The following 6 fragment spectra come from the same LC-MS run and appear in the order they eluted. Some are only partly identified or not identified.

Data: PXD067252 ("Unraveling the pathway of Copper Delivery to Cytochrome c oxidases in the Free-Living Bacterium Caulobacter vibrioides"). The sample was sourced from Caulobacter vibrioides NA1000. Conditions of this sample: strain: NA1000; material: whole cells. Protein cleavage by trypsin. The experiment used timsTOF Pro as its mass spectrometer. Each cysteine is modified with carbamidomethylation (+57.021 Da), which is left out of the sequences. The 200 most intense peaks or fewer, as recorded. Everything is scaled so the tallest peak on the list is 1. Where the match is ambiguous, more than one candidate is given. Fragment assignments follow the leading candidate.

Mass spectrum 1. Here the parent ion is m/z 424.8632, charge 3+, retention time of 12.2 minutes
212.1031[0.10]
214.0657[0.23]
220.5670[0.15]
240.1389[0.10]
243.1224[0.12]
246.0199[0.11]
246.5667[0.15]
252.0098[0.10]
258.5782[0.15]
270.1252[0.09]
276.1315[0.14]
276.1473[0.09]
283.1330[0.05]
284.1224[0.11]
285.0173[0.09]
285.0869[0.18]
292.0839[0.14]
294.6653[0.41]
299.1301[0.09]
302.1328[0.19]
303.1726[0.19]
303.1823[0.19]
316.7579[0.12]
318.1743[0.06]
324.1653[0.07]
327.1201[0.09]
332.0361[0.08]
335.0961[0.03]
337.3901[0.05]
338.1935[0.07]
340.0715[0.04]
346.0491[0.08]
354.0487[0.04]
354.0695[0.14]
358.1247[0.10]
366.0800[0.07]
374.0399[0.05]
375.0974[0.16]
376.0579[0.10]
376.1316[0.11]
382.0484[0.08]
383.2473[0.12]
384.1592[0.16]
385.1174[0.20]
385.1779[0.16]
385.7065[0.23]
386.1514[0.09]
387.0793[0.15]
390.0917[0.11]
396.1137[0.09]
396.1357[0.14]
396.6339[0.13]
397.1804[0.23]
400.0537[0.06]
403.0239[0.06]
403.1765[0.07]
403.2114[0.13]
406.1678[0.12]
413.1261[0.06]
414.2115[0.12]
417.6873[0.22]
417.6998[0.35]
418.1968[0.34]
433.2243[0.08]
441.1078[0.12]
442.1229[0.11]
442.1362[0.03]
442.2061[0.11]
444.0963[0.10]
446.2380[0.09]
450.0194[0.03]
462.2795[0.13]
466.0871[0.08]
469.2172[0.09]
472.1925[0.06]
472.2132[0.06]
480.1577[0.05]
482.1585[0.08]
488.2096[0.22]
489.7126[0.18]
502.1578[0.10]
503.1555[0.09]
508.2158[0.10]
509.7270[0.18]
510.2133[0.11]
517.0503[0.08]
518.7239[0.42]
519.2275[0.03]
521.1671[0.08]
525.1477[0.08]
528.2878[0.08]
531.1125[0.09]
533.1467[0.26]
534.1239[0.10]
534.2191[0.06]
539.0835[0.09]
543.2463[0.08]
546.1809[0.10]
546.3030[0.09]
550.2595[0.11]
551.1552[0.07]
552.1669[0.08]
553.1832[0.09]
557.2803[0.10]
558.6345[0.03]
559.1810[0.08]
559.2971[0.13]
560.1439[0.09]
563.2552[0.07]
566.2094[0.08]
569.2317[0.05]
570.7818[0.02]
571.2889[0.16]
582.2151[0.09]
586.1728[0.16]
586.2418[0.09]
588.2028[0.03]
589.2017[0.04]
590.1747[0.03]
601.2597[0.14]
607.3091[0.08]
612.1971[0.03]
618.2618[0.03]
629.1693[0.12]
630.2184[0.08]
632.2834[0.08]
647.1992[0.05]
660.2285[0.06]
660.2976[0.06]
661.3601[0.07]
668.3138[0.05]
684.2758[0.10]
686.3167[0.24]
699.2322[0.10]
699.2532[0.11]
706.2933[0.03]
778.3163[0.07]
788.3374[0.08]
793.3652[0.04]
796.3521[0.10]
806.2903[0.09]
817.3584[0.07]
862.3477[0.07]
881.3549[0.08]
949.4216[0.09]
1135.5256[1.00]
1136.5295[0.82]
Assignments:
303.18	y(3) +AGR
294.67	y(5) 2+ +RE
417.70	y(7) 2+ +MD
949.42	y(8) +D
518.72	y(9) 2+ +S
1135.53	y(10) +V
324.17	b(3) +HVS
414.21	y(4)-H2O
571.29	y(5)-NH3
686.32	y(6)-NH3
817.36	y(7)-NH3
509.73	y(9)-H2O 2+
510.21	y(9)-NH3 2+
403.18	MDR internal
519.23	y(9) 2+ iso1
1136.53	y(10) iso1
Proposed sequence: HVSDMDREAGR
Estimated confidence: secure, 99%
Calculated monoisotopic mass: 1271.5677 Da
Cleavages seen: 6 of 10
Organism: Caulobacter vibrioides

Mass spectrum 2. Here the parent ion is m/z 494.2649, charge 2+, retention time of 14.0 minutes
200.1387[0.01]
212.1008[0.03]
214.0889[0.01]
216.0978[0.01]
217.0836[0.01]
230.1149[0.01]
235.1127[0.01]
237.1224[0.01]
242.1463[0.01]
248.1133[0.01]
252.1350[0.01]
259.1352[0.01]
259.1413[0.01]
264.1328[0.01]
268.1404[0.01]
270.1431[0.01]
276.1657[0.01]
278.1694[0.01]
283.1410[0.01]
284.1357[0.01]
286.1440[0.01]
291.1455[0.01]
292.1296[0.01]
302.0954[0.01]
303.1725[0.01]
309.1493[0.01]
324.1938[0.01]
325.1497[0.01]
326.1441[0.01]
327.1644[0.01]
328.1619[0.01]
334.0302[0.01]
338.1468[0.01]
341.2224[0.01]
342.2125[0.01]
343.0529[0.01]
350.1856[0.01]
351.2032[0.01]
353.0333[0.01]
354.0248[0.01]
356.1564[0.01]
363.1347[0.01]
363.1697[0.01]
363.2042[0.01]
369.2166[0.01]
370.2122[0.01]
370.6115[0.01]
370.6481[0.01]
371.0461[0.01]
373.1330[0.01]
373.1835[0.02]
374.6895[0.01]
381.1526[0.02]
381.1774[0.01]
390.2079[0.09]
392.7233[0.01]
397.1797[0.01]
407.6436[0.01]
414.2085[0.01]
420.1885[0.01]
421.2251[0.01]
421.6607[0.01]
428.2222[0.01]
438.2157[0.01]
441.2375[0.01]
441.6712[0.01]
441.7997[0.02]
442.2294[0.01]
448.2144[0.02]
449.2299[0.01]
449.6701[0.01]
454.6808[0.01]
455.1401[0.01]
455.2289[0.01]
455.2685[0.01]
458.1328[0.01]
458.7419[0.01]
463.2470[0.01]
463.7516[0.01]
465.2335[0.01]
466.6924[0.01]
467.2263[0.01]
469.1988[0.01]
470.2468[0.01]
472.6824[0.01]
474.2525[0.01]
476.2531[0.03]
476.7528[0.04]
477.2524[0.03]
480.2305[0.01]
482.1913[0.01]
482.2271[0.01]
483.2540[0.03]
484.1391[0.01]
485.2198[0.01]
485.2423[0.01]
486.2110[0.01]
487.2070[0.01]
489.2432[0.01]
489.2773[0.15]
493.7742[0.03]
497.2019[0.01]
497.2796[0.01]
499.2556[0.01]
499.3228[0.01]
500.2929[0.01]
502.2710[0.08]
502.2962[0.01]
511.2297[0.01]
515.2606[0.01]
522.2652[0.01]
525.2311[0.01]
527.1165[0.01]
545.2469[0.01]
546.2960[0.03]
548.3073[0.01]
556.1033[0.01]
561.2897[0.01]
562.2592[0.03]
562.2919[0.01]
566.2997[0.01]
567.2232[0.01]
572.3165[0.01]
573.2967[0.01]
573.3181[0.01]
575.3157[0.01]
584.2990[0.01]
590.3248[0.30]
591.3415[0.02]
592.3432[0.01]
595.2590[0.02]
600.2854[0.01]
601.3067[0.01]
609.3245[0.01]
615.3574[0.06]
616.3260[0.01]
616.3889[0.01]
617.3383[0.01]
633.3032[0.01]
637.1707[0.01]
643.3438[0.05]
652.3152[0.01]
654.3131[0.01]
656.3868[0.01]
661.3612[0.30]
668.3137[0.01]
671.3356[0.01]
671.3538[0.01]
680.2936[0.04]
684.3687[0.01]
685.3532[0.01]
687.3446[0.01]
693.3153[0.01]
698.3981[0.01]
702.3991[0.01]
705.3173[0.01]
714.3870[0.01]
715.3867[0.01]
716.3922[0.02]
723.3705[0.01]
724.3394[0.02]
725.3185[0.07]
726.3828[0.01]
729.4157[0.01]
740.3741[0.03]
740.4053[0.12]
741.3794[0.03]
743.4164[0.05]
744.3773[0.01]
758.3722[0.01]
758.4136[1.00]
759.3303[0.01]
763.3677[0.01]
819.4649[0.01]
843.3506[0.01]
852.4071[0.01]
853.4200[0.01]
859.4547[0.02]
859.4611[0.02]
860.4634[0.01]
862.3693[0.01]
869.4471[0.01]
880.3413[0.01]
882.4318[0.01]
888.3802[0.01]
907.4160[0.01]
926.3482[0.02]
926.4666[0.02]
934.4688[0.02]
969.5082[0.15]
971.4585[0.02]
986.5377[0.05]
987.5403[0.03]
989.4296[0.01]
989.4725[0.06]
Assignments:
276.17	y(2) +TR
390.21	y(3) +N
489.28	y(4) +V
590.32	y(5) +T
661.36	y(6) +A
758.41	y(7) +P
859.46	y(8) +T
230.11	b(2) +QT
327.16	b(3) +P
259.14	y(2)-NH3
373.18	y(3)-NH3
572.32	y(5)-H2O
573.30	y(5)-NH3
740.41	y(7)-H2O
421.23	y(8)-H2O 2+
212.10	b(2)-H2O
381.18	b(4)-NH3
482.23	b(5)-NH3
216.10	NT internal
252.14	TPA-H2O internal
270.14	TPA internal
483.25	PATVN internal
584.30	PATVNT internal
573.32	y(5)-H2O iso1
860.46	y(8) iso1
Proposed sequence: QTPATVNTR
Estimated confidence: secure, 99%
Calculated monoisotopic mass: 986.5145 Da
Cleavages seen: 7 of 8
Organism: Caulobacter vibrioides

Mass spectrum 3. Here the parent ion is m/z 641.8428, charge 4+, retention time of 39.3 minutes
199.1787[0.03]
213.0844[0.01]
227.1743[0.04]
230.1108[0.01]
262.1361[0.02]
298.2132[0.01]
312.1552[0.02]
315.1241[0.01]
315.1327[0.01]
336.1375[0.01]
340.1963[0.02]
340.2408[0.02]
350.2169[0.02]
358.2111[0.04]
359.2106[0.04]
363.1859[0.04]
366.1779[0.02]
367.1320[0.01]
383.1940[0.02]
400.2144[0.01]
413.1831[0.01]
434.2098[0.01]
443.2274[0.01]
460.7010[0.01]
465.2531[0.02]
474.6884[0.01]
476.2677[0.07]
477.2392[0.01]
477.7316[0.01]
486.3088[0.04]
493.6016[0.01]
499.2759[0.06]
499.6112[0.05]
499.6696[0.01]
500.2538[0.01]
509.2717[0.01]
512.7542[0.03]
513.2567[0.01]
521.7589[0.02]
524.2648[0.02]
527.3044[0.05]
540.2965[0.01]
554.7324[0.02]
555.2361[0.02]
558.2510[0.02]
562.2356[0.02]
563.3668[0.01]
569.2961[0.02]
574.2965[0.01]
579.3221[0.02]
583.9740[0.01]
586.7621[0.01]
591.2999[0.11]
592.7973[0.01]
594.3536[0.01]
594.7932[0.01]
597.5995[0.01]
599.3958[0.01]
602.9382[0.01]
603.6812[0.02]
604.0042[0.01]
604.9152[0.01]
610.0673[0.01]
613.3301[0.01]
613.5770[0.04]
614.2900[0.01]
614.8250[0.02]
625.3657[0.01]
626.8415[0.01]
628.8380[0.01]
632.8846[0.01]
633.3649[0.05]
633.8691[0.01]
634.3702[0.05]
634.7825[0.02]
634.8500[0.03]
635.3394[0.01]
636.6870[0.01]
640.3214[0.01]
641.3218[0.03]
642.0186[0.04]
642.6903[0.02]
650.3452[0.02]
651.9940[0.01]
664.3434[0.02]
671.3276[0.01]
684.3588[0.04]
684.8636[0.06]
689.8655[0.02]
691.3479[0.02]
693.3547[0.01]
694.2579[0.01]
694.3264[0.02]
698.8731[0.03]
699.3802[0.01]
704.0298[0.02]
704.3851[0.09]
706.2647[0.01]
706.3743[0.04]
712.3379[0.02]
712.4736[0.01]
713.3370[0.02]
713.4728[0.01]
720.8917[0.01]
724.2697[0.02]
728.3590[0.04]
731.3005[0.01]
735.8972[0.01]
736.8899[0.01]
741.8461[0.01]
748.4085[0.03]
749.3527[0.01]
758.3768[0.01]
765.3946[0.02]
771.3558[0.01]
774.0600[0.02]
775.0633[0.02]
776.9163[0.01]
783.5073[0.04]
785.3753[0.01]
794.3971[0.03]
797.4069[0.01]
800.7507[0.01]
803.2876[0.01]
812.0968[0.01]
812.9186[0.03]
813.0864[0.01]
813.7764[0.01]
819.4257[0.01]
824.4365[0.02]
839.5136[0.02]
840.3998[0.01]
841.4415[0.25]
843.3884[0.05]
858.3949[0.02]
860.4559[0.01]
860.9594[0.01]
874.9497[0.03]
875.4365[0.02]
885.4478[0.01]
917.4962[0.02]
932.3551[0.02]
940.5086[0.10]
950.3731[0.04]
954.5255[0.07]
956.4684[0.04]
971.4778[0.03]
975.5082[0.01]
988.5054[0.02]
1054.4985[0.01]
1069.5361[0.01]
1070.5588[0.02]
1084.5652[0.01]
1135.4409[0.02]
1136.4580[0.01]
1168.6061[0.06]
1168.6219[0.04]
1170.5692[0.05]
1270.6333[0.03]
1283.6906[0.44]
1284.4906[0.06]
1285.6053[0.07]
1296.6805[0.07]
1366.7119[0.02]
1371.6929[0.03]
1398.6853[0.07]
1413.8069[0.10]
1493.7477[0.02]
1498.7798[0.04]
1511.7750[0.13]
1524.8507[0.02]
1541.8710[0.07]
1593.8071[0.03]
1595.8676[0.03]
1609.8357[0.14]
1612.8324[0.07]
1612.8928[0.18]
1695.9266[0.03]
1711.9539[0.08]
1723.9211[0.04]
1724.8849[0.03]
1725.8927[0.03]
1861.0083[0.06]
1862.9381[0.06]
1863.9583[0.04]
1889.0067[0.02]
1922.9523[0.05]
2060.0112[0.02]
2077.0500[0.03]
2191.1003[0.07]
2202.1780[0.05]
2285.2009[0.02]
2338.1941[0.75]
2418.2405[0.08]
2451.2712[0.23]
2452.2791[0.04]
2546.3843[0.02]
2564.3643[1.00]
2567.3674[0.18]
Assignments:
262.14	y(2) +DK
363.19	y(3) +T
476.27	y(4) +L
591.30	y(5) +D
704.39	y(6) +I
841.44	y(7) +H
940.51	y(8) +V
527.30	y(9) 2+ +I
1168.62	y(10) +D
1296.68	y(11) +Q
684.36	y(12) 2+ +A
748.41	y(13) 2+ +K
499.28	y(13) 3+
614.29	y(16) 3+ +DDD
651.99	y(17) 3+ +L
704.03	y(18) 3+ +R
2338.19	y(20) +LD
2451.27	y(21) +I
613.58	y(21) 4+
227.17	b(2) +LI
839.51	b(7)
954.53	b(8) +D
1069.54	b(9) +D
634.85	b(11) 2+ +KA
698.87	b(12) 2+ +Q
1511.78	b(13) +D
812.92	b(14) 2+ +I
1723.92	b(15) +V
1861.01	b(16) +H
2202.18	b(19) +IDL
2418.24	b(21) +TD
1593.81	y(14)-NH3
797.41	y(14)-NH3 2+
594.35	b(5)-NH3
689.87	b(12)-H2O 2+
1493.75	b(13)-H2O
2285.20	b(20)-H2O
199.18	a(2)
1695.93	a(15)
2564.36	parent
315.13	AQD internal
350.22	IVH internal
366.18	HID internal
443.23	DKAQ internal
499.61	y(13) 3+ iso1
684.86	y(12) 2+ iso1
699.38	b(12) 2+ iso1
2452.28	y(21) iso1
Proposed sequence: LILDRLDDDKAQDIVHIDLTDK
Estimated confidence: secure, 99%
Calculated monoisotopic mass: 2563.3493 Da
Cleavages seen: 20 of 21
Organism: Caulobacter vibrioides

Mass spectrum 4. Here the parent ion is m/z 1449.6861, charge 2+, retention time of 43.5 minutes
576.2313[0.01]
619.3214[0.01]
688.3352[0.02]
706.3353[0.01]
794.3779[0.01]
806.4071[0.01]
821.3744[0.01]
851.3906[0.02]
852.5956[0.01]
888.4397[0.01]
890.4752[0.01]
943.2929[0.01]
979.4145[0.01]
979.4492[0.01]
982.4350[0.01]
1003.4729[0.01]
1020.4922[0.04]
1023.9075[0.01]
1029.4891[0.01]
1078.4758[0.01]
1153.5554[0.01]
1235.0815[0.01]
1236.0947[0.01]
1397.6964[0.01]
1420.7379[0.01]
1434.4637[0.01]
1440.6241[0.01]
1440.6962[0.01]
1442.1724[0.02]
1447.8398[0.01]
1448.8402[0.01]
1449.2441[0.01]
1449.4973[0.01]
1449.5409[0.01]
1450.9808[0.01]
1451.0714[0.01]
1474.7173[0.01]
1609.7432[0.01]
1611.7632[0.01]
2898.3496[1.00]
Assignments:
794.38	y(5)
851.39	y(6) +G
979.45	y(7) +Q
1609.74	y(14)
1153.56	y(21) 2+
1235.08	y(22) 2+ +Y
706.34	b(6)
1020.49	b(9) +VTN
576.23	b(5)-NH3
688.34	b(6)-H2O
888.44	b(8)-H2O
1003.47	b(9)-NH3
1440.70	parent-H2O 2+
2898.35	parent
Proposed sequence: SLNDYIVTNPGDGGAAQFVQGQWWM(ox)K
Estimated confidence: uncertain, 60%
Lower-ranked matches: anything else (uncertain, 40%)

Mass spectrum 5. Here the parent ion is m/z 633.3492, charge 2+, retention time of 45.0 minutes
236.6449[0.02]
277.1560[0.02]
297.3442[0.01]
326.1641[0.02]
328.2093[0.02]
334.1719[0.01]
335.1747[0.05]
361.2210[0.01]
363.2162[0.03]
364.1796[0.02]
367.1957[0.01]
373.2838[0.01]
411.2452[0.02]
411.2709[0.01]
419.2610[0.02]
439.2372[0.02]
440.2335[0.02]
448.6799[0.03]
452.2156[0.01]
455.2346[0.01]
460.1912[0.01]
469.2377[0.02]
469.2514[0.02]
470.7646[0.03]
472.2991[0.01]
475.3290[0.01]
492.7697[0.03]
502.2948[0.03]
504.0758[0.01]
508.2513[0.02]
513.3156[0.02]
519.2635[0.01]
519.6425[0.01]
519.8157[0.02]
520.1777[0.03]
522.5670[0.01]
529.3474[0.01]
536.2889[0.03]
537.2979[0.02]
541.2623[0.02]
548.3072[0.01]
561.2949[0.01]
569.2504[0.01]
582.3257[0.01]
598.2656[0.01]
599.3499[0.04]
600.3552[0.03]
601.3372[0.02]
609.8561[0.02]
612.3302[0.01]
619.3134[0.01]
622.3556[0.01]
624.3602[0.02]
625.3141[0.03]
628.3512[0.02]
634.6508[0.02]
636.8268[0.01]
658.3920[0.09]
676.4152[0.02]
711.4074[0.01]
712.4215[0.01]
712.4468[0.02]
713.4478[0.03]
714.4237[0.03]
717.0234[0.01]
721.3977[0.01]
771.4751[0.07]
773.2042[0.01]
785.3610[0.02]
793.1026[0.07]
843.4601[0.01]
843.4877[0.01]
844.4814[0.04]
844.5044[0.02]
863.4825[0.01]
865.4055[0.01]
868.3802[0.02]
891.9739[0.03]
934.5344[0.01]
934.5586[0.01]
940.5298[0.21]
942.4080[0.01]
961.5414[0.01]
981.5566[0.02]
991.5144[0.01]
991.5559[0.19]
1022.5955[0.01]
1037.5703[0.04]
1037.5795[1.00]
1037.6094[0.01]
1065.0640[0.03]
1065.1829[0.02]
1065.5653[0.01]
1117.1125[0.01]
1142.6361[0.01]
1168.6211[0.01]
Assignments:
502.29	y(4)
599.35	y(5) +P
712.45	y(6) +L
843.49	y(7) +M
940.53	y(8) +P
470.76	y(8) 2+
1037.58	y(9) +P
326.16	b(3) +DLP
582.33	y(5)-NH3
439.24	LPPM internal
536.29	PPMLP internal
600.36	y(5) iso1
Proposed sequence: DLPPMLPDVLR
Estimated confidence: secure, 99%
Calculated monoisotopic mass: 1264.6849 Da
Cleavages seen: 6 of 10
Organism: Caulobacter vibrioides

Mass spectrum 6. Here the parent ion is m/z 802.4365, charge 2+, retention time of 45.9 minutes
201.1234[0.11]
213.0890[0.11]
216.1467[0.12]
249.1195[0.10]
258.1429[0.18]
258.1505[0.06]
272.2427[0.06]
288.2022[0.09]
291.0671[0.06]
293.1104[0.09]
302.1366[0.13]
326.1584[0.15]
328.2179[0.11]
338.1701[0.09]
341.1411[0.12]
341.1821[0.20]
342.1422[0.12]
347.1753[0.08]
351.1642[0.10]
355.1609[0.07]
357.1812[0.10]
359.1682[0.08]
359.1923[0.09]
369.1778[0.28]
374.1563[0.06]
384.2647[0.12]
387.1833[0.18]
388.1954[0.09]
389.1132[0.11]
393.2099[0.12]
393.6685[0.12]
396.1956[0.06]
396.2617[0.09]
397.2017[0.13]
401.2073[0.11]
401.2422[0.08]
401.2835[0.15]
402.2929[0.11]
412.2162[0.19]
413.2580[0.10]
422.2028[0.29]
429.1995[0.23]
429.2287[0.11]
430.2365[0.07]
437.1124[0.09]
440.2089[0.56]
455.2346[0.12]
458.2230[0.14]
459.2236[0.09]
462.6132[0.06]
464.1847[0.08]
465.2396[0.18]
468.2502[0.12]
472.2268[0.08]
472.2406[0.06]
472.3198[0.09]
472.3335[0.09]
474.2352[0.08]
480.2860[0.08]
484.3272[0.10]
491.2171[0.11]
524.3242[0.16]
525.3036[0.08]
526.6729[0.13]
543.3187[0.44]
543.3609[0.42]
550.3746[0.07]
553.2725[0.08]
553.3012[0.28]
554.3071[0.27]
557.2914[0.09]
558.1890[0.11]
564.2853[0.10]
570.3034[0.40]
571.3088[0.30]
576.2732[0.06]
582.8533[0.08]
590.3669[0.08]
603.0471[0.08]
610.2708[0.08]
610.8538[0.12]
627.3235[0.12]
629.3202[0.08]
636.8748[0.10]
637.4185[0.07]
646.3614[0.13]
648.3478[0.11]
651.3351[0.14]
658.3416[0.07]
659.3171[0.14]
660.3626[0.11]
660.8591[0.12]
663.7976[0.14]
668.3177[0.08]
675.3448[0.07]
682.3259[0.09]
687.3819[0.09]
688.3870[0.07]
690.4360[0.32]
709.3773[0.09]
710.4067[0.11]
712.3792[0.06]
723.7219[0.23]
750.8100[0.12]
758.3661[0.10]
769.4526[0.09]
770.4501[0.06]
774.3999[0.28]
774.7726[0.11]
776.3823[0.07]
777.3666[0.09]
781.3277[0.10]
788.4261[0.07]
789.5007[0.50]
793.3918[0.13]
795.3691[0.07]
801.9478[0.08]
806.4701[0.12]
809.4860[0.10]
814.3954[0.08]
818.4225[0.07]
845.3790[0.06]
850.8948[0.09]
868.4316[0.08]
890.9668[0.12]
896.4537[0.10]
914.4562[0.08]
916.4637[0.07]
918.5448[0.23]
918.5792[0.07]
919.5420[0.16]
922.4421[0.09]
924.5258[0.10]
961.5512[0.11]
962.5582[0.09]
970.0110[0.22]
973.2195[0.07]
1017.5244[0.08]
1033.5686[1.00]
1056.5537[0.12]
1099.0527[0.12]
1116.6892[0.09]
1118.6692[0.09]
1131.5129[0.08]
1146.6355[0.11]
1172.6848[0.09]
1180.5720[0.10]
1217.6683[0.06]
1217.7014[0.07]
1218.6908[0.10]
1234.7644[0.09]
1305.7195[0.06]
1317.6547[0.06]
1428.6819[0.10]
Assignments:
288.20	y(2) +LR
401.28	y(3) +I
472.32	y(4) +A
543.36	y(5) +A
690.44	y(6) +F
789.50	y(7) +V
918.54	y(8) +E
1033.57	y(9) +D
1146.64	y(10) +L
1217.70	y(11) +A
387.18	b(4)
458.22	b(5) +A
914.46	b(9)
384.26	y(3)-NH3
369.18	b(4)-H2O
440.21	b(5)-H2O
553.30	b(6)-H2O
668.32	b(7)-H2O
896.45	b(9)-H2O
258.14	a(3)
359.19	a(4)
429.20	ALDE internal
919.54	y(8) iso1
Proposed sequence: EGVTALDEVFAAILR
Estimated confidence: secure, 99%
Calculated monoisotopic mass: 1602.8617 Da
Cleavages seen: 10 of 14
Organism: Caulobacter vibrioides